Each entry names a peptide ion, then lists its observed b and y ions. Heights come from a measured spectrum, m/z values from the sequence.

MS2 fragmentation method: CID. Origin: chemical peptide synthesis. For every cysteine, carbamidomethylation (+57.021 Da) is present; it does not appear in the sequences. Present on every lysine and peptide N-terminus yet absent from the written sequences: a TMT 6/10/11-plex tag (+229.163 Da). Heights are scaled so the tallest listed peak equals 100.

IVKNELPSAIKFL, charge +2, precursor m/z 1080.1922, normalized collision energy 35
<pre>
343.254,"4" b1
442.323,"5" b2
578.379,"4" b6++
636.428,"21" y3
670.421,"2" b8++
705.940,"4" b9++
749.512,"11" y4
762.482,"4" b10++
799.581,"16" b3
820.549,"7" y5
859.534,"12" y11++
907.581,"4" y6
909.069,"18" y12++
913.624,"20" b4
941.111,"100" b11++
1004.634,"69" y7
1014.645,"35" b12++
1042.666,"51" b5
1117.718,"24" y8
1155.750,"49" b6
1246.761,"9" y9
1252.803,"2" b7
1339.835,"6" b8
1360.804,"17" y10
1410.872,"13" b9
1523.956,"18" b10
1718.062,"8" y11
1817.130,"7" y12
</pre>

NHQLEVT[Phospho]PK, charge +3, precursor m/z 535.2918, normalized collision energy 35
<pre>
237.168,"4" y2++
305.169,"25" b3++
344.213,"3" b1
361.711,"23" b4++
376.276,"15" y1
377.209,"7" y4++
426.232,"78" b5++
441.730,"11" y5++
473.328,"100" y2
475.766,"46" b6++
481.272,"14" b2
498.272,"5" y6++
562.302,"2" y7++
566.273,"5" b7++
609.331,"8" b3
614.800,"2" b8++
630.831,"1" y8++
654.343,"10" y3
722.415,"9" b4
753.411,"8" y4
851.457,"9" b5
882.453,"2" y5
950.526,"2" b6
995.538,"1" y6
</pre>

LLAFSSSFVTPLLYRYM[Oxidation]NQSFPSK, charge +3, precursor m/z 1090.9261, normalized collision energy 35
<pre>
343.254,"33" b1
376.276,"17" y1
456.338,"50" b2
527.375,"67" b3
560.361,"100" y3
674.444,"50" b4
707.429,"17" y4
761.476,"33" b5
794.461,"17" y5
922.520,"33" y6
935.540,"17" b7
963.059,"33" b15++
995.027,"50" y14++
1036.562,"33" y7
1045.551,"33" y15++
1082.608,"17" b8
1168.619,"17" y17++
1181.677,"50" b9
1183.598,"17" y8
1212.135,"33" y18++
1255.651,"33" y19++
1282.724,"67" b10
1299.167,"67" y20++
1346.661,"17" y9
1356.209,"17" b21++
1372.701,"33" y21++
1408.220,"67" y22++
1464.762,"33" y23++
</pre>

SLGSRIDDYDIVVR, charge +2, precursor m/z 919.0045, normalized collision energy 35
<pre>
317.202,"1" b1
430.286,"1" b2
479.780,"3" b7++
486.340,"82" y4
487.308,"10" b3
537.293,"12" b8++
574.340,"4" b4
601.367,"100" y5
618.825,"3" b9++
632.338,"3" y10++
676.338,"7" b10++
704.365,"4" y12++
730.441,"9" b5
732.880,"7" b11++
760.907,"4" y13++
764.430,"96" y6
782.414,"33" b12++
831.949,"33" b13++
843.525,"79" b6
879.457,"51" y7
958.552,"36" b7
994.484,"3" y8
1073.579,"100" b8
1107.568,"4" y9
1236.642,"1" b9
1263.669,"1" y10
1350.701,"3" y11
1351.669,"69" b10
1464.753,"1" b11
1563.822,"3" b12
1662.890,"22" b13
</pre>

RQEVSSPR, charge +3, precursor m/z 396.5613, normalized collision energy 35
<pre>
175.119,"14" y1
180.106,"1" y3++
193.639,"13" b1++
257.669,"14" b2++
272.172,"14" y2
273.156,"3" y5++
322.190,"72" b3++
359.204,"20" y3
371.724,"11" b4++
386.271,"50" b1
401.706,"3" y7++
415.240,"20" b5++
446.236,"100" y4
458.756,"88" b6++
507.283,"22" b7++
514.330,"12" b2
545.304,"49" y5
643.372,"1" b3
674.347,"9" y6
802.405,"5" y7
</pre>

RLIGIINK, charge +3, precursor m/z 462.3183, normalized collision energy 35
<pre>
193.639,"8" b1++
245.663,"1" y2++
250.181,"4" b2++
302.205,"5" y3++
306.723,"4" b3++
335.234,"26" b4++
376.276,"27" y1
386.271,"3" b1
391.776,"34" b5++
448.318,"46" b6++
490.319,"100" y2
499.355,"1" b2
500.342,"1" y7++
505.340,"42" b7++
603.403,"32" y3
612.439,"3" b3
669.461,"6" b4
716.487,"4" y4
773.508,"4" y5
782.545,"17" b5
886.592,"2" y6
895.629,"3" b6
</pre>

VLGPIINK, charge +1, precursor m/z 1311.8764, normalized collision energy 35
<pre>
376.276,"5" y1
442.323,"7" b2
490.319,"15" y2
499.344,"11" b3
596.397,"4" b4
603.403,"21" y3
709.481,"31" b5
716.487,"1" y4
813.540,"33" y5
822.565,"36" b6
870.561,"71" y6
936.608,"38" b7
983.645,"100" y7
</pre>

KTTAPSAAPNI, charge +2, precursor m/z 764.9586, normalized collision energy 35
<pre>
246.145,"2" y2
343.198,"27" y3
414.235,"5" y4
522.826,"4" b6++
558.345,"31" b7++
587.428,"2" b1
593.863,"100" b8++
642.390,"6" b9++
669.357,"15" y7
688.476,"2" b2
699.411,"50" b10++
740.394,"2" y8
789.523,"3" b3
860.561,"19" b4
1044.645,"3" b6
1115.682,"11" b7
1186.720,"62" b8
</pre>

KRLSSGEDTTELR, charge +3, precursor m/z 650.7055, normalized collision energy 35
<pre>
288.203,"28" y2
372.268,"3" b2++
428.810,"1" b3++
472.326,"2" b4++
515.842,"2" b5++
518.293,"1" y4
544.353,"2" b6++
587.428,"7" b1
604.294,"2" y11++
608.874,"14" b7++
619.341,"33" y5
666.388,"38" b8++
716.912,"3" b9++
734.368,"3" y6
767.435,"10" b10++
831.957,"100" b11++
888.499,"22" b12++
920.432,"2" y8
1007.464,"1" y9
1094.496,"1" y10
1207.580,"1" y11
</pre>

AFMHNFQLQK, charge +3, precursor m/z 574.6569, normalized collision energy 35
<pre>
252.671,"2" y2++
301.207,"1" b1
358.691,"15" b4++
373.242,"1" y4++
376.276,"31" y1
415.713,"83" b5++
446.776,"3" y5++
448.276,"5" b2
489.247,"56" b6++
503.798,"5" y6++
504.334,"53" y2
553.276,"100" b7++
579.316,"14" b3
609.818,"42" b8++
617.418,"58" y3
673.847,"23" b9++
711.382,"1" y9++
716.375,"21" b4
745.477,"31" y4
830.418,"5" b5
892.545,"14" y5
977.486,"4" b6
1006.588,"2" y6
</pre>